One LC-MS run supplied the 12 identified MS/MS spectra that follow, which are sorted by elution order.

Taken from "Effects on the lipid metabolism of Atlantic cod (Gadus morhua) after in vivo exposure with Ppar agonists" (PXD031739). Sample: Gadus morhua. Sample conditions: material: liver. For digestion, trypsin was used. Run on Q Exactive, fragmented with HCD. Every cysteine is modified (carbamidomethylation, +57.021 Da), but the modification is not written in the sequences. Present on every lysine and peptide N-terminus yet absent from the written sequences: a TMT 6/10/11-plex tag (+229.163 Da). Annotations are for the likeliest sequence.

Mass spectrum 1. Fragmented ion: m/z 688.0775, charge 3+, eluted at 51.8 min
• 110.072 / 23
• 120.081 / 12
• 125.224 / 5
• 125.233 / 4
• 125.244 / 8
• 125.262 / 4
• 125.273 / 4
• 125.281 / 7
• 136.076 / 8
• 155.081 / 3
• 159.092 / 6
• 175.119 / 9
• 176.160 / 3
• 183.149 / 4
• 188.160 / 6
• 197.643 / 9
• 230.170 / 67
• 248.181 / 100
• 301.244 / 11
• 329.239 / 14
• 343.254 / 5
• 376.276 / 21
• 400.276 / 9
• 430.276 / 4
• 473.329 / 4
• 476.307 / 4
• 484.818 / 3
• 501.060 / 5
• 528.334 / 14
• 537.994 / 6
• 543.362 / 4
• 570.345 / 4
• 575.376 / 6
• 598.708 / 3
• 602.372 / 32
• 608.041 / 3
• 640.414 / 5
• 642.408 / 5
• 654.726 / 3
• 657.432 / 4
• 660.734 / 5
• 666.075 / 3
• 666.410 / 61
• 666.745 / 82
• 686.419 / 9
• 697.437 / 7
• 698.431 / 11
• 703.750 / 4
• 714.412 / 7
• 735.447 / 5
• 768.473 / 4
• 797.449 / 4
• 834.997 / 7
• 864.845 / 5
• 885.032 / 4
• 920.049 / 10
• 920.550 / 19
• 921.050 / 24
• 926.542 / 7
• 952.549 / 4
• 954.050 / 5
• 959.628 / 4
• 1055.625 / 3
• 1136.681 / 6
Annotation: [(376.276, "y1 +K"), (602.372, "y3 +PE"), (959.628, "y4 +K"), (329.239, "b1 +V"), (400.276, "b2 +A"), (528.334, "b3 +Q"), (714.412, "b4 +W"), (797.449, "b5-64"), (301.244, "a1"), (686.419, "a4"), (666.410, "parent-64^3+"), (159.092, "W immonium"), (230.170, "tag ion"), (666.745, "parent-64^3+ iso1")]
Candidate peptides:
1. VAQWM[Oxidation]IQKPEK picked at isotope +1 [almost certain]
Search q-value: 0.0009

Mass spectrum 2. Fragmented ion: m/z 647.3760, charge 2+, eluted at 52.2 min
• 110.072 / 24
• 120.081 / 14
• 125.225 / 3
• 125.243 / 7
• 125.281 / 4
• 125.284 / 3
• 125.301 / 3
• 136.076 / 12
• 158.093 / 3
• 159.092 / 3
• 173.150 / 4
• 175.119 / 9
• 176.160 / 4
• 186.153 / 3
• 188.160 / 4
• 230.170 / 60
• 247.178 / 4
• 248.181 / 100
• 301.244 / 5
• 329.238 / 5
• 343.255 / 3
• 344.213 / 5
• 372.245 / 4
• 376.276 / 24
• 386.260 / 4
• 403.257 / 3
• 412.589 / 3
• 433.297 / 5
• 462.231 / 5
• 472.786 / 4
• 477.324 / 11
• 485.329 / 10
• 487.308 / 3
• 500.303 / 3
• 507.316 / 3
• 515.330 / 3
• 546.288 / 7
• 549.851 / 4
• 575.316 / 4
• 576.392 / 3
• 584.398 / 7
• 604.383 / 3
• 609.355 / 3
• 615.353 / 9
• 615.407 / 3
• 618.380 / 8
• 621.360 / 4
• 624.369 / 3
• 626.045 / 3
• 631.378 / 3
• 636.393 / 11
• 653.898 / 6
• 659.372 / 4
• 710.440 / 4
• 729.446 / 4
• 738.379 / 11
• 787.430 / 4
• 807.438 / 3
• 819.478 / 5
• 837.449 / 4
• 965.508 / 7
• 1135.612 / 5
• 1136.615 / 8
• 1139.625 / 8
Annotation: [(376.276, "y1 +K"), (507.316, "y2 +M"), (621.360, "y3 +N"), (807.438, "y4 +W"), (965.508, "y6 +GT"), (329.238, "b1 +V"), (386.260, "b2 +G"), (487.308, "b3 +T"), (787.430, "b5 +WN"), (301.244, "a1"), (159.092, "W immonium"), (230.170, "tag ion")]
Candidate peptides:
1. VGTWNMK [highly likely]
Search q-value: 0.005

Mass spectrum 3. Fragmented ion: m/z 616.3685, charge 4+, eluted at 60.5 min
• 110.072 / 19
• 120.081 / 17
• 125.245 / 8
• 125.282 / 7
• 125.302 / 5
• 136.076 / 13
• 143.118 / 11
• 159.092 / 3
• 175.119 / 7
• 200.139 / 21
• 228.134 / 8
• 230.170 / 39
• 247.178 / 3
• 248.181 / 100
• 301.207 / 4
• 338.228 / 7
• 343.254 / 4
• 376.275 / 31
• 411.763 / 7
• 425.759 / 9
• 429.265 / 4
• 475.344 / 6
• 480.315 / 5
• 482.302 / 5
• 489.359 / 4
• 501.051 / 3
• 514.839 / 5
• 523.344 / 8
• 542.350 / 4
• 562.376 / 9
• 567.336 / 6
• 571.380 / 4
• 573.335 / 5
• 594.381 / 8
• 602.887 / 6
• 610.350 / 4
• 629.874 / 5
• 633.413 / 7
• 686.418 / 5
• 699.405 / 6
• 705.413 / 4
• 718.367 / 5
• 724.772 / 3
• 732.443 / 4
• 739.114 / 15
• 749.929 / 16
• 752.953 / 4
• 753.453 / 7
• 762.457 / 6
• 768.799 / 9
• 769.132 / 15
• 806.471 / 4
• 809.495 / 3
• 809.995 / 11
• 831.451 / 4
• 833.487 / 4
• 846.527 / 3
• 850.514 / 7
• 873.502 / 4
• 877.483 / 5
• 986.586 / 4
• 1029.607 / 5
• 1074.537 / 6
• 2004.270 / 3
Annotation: [(376.275, "y1 +K"), (475.344, "y2 +V"), (562.376, "y3 +S"), (633.413, "y4 +A"), (762.457, "y5 +E"), (877.483, "y6 +D"), (699.405, "y8^2+ +YK"), (749.929, "y9^2+ +T"), (806.471, "y10^2+ +I"), (850.514, "b5"), (425.759, "b5^2+"), (482.302, "b6^2+ +I"), (567.336, "b10^3+"), (610.350, "b11^3+ +E"), (573.335, "b3-17"), (686.418, "b4-17"), (833.487, "b5-17"), (120.081, "F immonium"), (136.076, "Y immonium"), (230.170, "tag ion")]
Candidate peptides:
1. RGFIFITYKDEASVK picked at isotope +1 [almost certain]
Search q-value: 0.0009

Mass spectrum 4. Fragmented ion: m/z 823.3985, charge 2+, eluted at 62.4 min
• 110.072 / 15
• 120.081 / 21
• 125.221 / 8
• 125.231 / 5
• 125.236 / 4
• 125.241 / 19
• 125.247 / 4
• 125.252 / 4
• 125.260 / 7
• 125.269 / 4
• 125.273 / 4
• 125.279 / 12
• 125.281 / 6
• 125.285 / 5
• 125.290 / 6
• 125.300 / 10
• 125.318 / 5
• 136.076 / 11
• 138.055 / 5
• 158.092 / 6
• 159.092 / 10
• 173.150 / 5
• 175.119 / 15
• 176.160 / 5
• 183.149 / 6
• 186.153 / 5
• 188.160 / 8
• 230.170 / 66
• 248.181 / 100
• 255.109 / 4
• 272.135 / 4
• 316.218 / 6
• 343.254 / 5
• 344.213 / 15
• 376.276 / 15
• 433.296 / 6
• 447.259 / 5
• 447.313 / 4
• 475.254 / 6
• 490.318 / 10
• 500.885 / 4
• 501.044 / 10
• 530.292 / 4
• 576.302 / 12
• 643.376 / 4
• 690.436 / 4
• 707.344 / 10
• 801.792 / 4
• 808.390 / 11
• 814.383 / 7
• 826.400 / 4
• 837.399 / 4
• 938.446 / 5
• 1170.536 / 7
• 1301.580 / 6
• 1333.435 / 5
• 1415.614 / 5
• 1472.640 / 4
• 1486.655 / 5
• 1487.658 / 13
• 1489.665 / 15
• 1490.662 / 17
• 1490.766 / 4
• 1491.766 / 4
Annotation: [(175.119, "y1 +R"), (837.399, "y6"), (938.446, "y7 +T"), (1170.536, "y9 +TM"), (1301.580, "y10 +M"), (344.213, "b1 +N"), (475.254, "b2 +M"), (576.302, "b3 +T"), (707.344, "b4 +M"), (808.390, "b5 +T"), (158.092, "y1-17"), (272.135, "y2-17"), (316.218, "a1"), (447.259, "a2"), (814.383, "parent-17^2+"), (120.081, "F immonium"), (159.092, "W immonium"), (230.170, "tag ion")]
Candidate peptides:
1. NMTMTWSQFNR picked at isotope +1 [almost certain]
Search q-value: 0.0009

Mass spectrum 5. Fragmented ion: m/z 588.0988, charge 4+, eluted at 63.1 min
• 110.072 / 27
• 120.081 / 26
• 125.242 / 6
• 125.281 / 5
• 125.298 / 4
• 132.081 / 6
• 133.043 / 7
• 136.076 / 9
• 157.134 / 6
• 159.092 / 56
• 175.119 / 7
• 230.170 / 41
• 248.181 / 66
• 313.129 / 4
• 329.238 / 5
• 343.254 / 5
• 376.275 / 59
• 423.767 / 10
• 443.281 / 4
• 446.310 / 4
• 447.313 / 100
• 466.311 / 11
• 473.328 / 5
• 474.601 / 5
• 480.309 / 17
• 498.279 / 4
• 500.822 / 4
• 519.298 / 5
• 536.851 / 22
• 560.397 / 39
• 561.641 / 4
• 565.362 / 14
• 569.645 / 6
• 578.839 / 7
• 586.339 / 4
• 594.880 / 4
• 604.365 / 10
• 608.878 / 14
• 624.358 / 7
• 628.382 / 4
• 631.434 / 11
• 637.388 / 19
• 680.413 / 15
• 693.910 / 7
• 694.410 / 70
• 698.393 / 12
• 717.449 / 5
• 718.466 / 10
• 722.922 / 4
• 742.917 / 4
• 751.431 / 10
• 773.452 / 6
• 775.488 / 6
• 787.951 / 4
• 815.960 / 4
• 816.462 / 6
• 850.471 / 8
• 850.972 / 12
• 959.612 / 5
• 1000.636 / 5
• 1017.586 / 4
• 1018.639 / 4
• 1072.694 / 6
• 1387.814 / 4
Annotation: [(376.275, "y1 +K"), (447.313, "y2 +A"), (560.397, "y3 +I"), (631.434, "y4 +A"), (718.466, "y5 +S"), (775.488, "y6 +G"), (423.767, "b3^2+ +KVC"), (959.612, "b4 +I"), (480.309, "b4^2+"), (1072.694, "b5 +I"), (536.851, "b5^2+"), (565.362, "b6^2+ +G"), (608.878, "b7^2+ +S"), (637.388, "b8^2+ +G"), (1387.814, "b9 +N"), (694.410, "b9^2+"), (815.960, "b11^2+ +WG"), (628.382, "b8-18^2+"), (850.471, "b12-18^2+"), (133.043, "C(cam) immonium"), (159.092, "W immonium"), (230.170, "tag ion"), (816.462, "b11^2+ iso1"), (850.972, "b12-18^2+ iso1")]
Candidate peptides:
1. KVCIIGSGNWGSAIAK picked at isotope +1 [almost certain]
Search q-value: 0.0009

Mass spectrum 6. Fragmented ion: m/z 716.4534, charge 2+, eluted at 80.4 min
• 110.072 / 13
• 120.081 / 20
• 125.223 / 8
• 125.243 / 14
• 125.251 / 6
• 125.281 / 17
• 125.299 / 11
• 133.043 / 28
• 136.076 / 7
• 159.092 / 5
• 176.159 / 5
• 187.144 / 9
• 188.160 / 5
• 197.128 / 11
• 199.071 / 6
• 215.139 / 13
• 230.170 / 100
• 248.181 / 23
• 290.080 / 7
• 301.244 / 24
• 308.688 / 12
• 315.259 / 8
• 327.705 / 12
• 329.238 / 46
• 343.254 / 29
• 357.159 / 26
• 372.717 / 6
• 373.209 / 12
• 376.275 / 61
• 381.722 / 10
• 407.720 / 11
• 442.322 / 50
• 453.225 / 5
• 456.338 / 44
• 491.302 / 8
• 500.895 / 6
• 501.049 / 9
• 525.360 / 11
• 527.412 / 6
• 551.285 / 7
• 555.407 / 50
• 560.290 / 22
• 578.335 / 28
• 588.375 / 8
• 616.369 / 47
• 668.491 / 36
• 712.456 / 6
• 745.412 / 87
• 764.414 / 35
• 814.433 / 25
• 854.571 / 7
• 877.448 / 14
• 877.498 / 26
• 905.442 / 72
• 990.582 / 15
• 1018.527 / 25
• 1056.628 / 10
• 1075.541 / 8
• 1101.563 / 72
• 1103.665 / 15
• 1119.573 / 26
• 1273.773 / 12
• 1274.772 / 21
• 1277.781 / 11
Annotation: [(376.275, "y1 +K"), (491.302, "y2 +D"), (578.335, "y3 +S"), (764.414, "y4 +W"), (877.498, "y5 +L"), (990.582, "y6 +L"), (1103.665, "y7 +L"), (329.238, "b1 +V"), (442.322, "b2 +L"), (555.407, "b3 +L"), (668.491, "b4 +L"), (854.571, "b5 +W"), (1056.628, "b7 +SD"), (301.244, "a1"), (527.412, "a3"), (159.092, "W immonium"), (230.170, "tag ion")]
Candidate peptides:
1. VLLLWSDK [almost certain]
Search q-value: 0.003

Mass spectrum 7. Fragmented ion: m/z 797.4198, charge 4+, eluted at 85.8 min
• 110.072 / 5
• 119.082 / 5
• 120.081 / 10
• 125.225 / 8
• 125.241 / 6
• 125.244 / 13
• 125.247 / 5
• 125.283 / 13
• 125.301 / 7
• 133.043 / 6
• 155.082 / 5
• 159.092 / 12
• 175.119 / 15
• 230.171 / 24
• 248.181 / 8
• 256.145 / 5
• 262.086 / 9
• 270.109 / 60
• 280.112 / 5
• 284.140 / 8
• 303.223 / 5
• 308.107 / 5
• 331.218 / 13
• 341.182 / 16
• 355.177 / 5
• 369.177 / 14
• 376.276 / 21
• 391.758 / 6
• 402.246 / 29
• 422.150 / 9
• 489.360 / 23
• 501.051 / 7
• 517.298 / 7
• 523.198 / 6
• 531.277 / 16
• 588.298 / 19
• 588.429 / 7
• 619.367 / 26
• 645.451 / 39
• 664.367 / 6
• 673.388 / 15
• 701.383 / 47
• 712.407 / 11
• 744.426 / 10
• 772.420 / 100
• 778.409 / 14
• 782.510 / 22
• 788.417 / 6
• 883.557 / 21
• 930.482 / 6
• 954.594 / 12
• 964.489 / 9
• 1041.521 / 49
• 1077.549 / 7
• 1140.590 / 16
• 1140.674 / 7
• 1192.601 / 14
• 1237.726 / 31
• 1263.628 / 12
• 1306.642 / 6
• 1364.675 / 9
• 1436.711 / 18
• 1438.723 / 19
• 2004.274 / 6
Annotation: [(376.276, "y1 +K"), (489.360, "y2 +L"), (588.429, "y3 +V"), (645.451, "y4 +G"), (782.510, "y5 +H"), (391.758, "y5^2+"), (883.557, "y6 +T"), (954.594, "y7 +A"), (1140.674, "y8 +W"), (1237.726, "y9 +P"), (619.367, "y9^2+"), (712.407, "y10^2+ +W"), (531.277, "b2 +WD"), (588.298, "b3 +G"), (701.383, "b4 +L"), (772.420, "b5 +A"), (1041.521, "b8 +PGD"), (1140.590, "b9 +V"), (964.489, "y14-18^2+"), (673.388, "a4"), (744.426, "a5"), (155.082, "int(PG)"), (256.145, "int(WP-28)"), (262.086, "int(TC)"), (270.109, "int(PGD)"), (280.112, "int(CF-28)"), (284.140, "int(WP)"), (308.107, "int(CF)"), (355.177, "int(PWA)"), (369.177, "int(PGDV)"), (422.150, "int(CFN)"), (523.198, "int(TCFN)"), (110.072, "H immonium"), (120.081, "F immonium"), (133.043, "C(cam) immonium"), (159.092, "W immonium"), (230.171, "tag ion")]
Candidate peptides:
1. WDGLAPGDVVTCFNWPWATHGVLK picked at isotope +2 [almost certain]
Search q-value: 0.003

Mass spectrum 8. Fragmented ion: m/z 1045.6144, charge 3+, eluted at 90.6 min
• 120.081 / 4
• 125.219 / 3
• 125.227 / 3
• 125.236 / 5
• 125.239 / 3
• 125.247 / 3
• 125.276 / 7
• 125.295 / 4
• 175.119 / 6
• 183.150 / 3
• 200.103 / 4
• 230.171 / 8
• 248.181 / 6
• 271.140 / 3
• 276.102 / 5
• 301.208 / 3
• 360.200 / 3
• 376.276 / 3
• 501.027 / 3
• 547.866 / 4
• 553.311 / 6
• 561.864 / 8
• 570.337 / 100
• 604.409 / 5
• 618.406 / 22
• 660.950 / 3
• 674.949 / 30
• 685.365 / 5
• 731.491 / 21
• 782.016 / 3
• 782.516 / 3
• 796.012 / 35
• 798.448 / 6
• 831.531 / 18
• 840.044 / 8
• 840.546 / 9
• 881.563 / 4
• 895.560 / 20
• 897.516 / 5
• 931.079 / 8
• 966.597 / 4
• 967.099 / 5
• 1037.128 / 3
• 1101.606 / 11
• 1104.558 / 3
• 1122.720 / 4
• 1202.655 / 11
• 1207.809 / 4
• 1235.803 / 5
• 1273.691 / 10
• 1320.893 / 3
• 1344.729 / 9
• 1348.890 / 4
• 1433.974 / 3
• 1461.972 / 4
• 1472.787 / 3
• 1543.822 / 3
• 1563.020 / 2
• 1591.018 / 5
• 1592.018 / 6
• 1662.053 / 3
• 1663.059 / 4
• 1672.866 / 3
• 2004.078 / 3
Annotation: [(175.119, "y1 +R"), (360.200, "y3 +AN"), (570.337, "y5 +PI"), (685.365, "y6 +D"), (798.448, "y7 +I"), (897.516, "y8 +V"), (1101.606, "y10 +GF"), (1202.655, "y11 +T"), (1273.691, "y12 +A"), (1344.729, "y13 +A"), (1472.787, "y14 +Q"), (1543.822, "y15 +A"), (1672.866, "y16 +E"), (301.208, "b1 +A"), (1122.720, "b9"), (561.864, "b9^2+"), (1235.803, "b10 +I"), (618.406, "b10^2+"), (1348.890, "b11 +L"), (674.949, "b11^2+"), (1461.972, "b12 +L"), (731.491, "b12^2+"), (1591.018, "b13 +E"), (796.012, "b13^2+"), (1662.053, "b14 +A"), (831.531, "b14^2+"), (895.560, "b15^2+ +Q"), (931.079, "b16^2+ +A"), (966.597, "b17^2+ +A"), (553.311, "y5-17"), (1037.128, "b19-17^2+"), (1207.809, "a10"), (1320.893, "a11"), (1433.974, "a12"), (1563.020, "a13"), (200.103, "int(AQ)"), (271.140, "int(AQA)"), (120.081, "F immonium"), (230.171, "tag ion"), (967.099, "b17^2+ iso1"), (1592.018, "b13 iso1"), (1663.059, "b14 iso1")]
Candidate peptides:
1. ALLRPGTALILLEAQAATGFVIDPIANR picked at isotope +1 [almost certain]
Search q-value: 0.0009

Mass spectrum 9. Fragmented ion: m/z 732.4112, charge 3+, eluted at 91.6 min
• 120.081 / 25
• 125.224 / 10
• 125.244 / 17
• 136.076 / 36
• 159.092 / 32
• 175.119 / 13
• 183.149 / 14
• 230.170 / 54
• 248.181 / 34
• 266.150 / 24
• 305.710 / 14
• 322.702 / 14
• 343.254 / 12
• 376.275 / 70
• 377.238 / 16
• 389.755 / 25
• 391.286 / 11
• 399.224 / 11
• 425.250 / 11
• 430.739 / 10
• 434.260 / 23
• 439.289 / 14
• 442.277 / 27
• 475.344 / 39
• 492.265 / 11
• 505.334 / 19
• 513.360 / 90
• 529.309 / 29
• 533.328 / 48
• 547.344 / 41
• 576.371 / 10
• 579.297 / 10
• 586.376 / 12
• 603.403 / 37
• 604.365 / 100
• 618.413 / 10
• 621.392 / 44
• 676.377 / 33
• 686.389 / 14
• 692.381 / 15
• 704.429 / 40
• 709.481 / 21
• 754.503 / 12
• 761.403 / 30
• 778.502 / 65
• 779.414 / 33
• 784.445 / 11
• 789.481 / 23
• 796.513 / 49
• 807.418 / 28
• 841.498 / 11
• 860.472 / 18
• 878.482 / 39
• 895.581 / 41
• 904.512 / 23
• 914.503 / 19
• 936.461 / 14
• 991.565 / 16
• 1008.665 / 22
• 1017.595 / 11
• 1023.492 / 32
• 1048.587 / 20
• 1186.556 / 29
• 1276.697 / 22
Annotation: [(175.119, "y1 +R"), (442.277, "y4 +PIG"), (529.309, "y5 +S"), (676.377, "y6 +F"), (807.418, "y7 +M"), (936.461, "y8 +E"), (1023.492, "y9 +S"), (1186.556, "y10 +Y"), (343.254, "b1 +L"), (513.360, "b3 +GL"), (709.481, "b5 +PV"), (796.513, "b6 +S"), (895.581, "b7 +V"), (1008.665, "b8 +L"), (425.250, "y4-17"), (778.502, "b6-18"), (120.081, "F immonium"), (136.076, "Y immonium"), (230.170, "tag ion")]
Candidate peptides:
1. LGLPVSVLYSEMFSPIGR picked at isotope +1 [almost certain]
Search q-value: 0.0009

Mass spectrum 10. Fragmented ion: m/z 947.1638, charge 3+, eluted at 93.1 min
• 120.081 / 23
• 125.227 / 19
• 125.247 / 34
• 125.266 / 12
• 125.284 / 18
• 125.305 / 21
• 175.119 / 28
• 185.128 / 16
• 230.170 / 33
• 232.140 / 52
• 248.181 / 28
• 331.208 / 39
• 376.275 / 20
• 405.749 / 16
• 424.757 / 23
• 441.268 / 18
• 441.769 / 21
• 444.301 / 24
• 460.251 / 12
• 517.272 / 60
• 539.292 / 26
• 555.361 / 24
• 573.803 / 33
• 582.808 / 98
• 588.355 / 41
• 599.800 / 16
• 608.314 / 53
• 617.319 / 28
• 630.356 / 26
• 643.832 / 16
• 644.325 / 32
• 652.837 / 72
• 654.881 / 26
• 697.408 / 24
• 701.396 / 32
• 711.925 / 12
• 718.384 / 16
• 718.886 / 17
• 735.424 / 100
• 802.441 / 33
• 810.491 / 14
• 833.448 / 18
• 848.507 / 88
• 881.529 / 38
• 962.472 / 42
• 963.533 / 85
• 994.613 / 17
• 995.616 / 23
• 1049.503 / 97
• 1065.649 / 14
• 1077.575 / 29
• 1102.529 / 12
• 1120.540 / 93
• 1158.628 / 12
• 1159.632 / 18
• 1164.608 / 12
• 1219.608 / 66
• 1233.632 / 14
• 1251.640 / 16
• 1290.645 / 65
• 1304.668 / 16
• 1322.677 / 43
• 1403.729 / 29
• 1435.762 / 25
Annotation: [(175.119, "y1 +R"), (232.140, "y2 +G"), (331.208, "y3 +V"), (460.251, "y4 +E"), (517.272, "y5 +G"), (630.356, "y6 +L"), (701.396, "y7 +A"), (802.441, "y8 +T"), (962.472, "y9 +C"), (1049.503, "y10 +S"), (1120.540, "y11 +A"), (1219.608, "y12 +V"), (1290.645, "y13 +A"), (1403.729, "y14 +L"), (444.301, "b2 +TI"), (588.355, "b4 +GS"), (735.424, "b5 +F"), (848.507, "b6 +L"), (963.533, "b7 +D"), (1077.575, "b8 +N"), (1164.608, "b9 +S"), (1251.640, "b10 +S"), (1322.677, "b11 +A"), (1435.762, "b12 +L"), (1102.529, "y11-18"), (1233.632, "b10-18"), (1304.668, "b11-18"), (185.128, "int(AL)"), (120.081, "F immonium"), (230.170, "tag ion")]
Candidate peptides:
1. TIGSFLDNSSALLAVASCTALGEVGR picked at isotope +1 [almost certain]
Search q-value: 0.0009

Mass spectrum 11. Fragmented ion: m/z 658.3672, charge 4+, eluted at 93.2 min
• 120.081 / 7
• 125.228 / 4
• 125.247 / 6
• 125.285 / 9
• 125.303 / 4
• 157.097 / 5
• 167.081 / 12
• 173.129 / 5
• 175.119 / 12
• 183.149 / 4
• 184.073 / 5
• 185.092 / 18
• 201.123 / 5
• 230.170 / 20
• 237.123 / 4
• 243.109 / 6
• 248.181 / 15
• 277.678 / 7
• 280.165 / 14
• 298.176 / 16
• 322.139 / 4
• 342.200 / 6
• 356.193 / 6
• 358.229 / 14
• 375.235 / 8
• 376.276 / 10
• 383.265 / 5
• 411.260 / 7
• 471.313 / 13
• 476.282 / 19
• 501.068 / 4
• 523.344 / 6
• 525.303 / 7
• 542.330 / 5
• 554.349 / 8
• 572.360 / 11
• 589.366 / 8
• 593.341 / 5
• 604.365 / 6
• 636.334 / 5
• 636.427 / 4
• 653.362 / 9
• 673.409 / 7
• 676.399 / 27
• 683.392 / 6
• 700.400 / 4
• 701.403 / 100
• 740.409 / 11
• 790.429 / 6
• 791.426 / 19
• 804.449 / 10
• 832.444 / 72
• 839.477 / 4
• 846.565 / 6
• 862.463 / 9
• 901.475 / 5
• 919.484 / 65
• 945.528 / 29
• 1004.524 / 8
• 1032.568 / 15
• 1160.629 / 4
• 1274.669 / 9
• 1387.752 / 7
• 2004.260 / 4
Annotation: [(175.119, "y1 +R"), (375.235, "y3 +SL"), (476.282, "y4 +T"), (589.366, "y5 +L"), (676.399, "y6 +S"), (791.426, "y7 +D"), (862.463, "y8 +A"), (919.484, "y9 +G"), (1032.568, "y10 +L"), (1160.629, "y11 +Q"), (1274.669, "y12 +N"), (1387.752, "y13 +L"), (358.229, "b1 +Q"), (471.313, "b2 +L"), (572.360, "b3 +T"), (701.403, "b4 +E"), (832.444, "b5 +M"), (945.528, "b6 +L"), (901.475, "y9-18"), (554.349, "b3-18"), (683.392, "b4-18"), (673.409, "a4"), (804.449, "a5"), (157.097, "int(PS-28)"), (167.081, "int(PS-18)"), (173.129, "int(SI-28)"), (185.092, "int(PS)"), (201.123, "int(SI)"), (243.109, "int(NQ)"), (280.165, "int(LPS-18)"), (298.176, "int(LPS)"), (356.193, "int(LNQ)"), (411.260, "int(LPSI)"), (525.303, "int(PSILN)"), (653.362, "int(PSILNQ)"), (230.170, "tag ion")]
Candidate peptides:
1. QLTEMLPSILNQLGADSLTSLR picked at isotope +1 [almost certain]
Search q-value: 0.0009

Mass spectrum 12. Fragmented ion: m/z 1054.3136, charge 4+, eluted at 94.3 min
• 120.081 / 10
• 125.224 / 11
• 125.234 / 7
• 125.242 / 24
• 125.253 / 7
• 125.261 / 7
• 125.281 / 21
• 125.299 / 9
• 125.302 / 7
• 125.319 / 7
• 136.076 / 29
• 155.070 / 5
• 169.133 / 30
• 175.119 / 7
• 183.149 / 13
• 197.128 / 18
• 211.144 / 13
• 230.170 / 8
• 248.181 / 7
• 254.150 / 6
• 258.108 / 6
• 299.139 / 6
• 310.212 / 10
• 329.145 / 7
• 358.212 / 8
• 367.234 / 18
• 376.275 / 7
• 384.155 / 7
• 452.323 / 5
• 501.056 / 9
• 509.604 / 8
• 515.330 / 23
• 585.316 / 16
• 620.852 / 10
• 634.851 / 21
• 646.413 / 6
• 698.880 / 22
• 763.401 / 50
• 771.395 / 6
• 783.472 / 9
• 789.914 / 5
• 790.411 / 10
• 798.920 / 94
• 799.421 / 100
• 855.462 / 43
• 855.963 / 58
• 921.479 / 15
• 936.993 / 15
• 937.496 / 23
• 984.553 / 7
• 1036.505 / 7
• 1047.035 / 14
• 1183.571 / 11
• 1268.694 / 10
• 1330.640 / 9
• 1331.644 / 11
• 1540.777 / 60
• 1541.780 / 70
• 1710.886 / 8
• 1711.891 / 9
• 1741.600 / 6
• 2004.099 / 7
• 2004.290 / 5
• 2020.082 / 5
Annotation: [(175.119, "y1 +R"), (515.330, "y4 +NLL"), (921.479, "y7 +QYD"), (1036.505, "y8 +D"), (1183.571, "y9 +F"), (1330.640, "y10 +F"), (1540.777, "y12 +PL"), (1710.886, "y14 +GI"), (2020.082, "y17 +PVL"), (646.413, "b4"), (783.472, "b5 +H"), (585.316, "b10^2+"), (1268.694, "b11 +V"), (634.851, "b11^2+"), (698.880, "b12^2+ +Q"), (763.401, "b13^2+ +E"), (798.920, "b14^2+ +A"), (855.462, "b15^2+ +I"), (936.993, "b16^2+ +Y"), (1047.035, "b18^2+ +YG"), (789.914, "b14-18^2+"), (790.411, "b14-17^2+"), (169.133, "int(VP-28)"), (183.149, "int(IP-28)"), (197.128, "int(VP)"), (211.144, "int(IP)"), (254.150, "int(GVP)"), (258.108, "int(QE)"), (310.212, "int(PVL)"), (329.145, "int(QEA)"), (358.212, "int(PLF)"), (367.234, "int(PVLG)"), (384.155, "int(YYG)"), (120.081, "F immonium"), (136.076, "Y immonium"), (230.170, "tag ion"), (799.421, "b14^2+ iso1"), (855.963, "b15^2+ iso1"), (937.496, "b16^2+ iso1"), (1331.644, "y10 iso1"), (1541.780, "y12 iso1"), (1711.891, "y14 iso1")]
Candidate peptides:
1. VFVAHGGTNGVQEAIYYGVPVLGIPLFFDQYDNLLR picked at isotope +3 [almost certain]